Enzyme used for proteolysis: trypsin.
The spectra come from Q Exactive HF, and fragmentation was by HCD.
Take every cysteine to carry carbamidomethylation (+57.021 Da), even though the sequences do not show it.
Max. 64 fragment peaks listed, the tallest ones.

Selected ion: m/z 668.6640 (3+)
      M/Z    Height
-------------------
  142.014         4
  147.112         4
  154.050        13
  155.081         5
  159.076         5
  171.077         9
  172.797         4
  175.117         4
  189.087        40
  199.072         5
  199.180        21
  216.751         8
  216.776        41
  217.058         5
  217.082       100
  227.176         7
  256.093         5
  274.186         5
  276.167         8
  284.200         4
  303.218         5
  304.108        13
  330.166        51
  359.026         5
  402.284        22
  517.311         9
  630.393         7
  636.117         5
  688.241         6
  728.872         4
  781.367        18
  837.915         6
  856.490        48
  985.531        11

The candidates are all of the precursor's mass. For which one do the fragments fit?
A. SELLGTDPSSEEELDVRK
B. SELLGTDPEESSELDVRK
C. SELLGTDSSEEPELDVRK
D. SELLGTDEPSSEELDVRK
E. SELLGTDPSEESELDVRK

C fits best. In terms of matched b and y ions, the counts are 9 for A, 9 for B, 11 for C, 9 for D and 9 for E.

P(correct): 99%
Peak assignments:
b2	217.08
b3	330.17
y7	856.49
a2	189.09
y3	402.28
internal LL-CO	199.18
y14++	781.37
y8	985.53
y4	517.31
internal LL	227.18
y5	630.39
y15++	837.92
b2-H2O	199.07
internal GT	159.08
y2	303.22
y1	147.11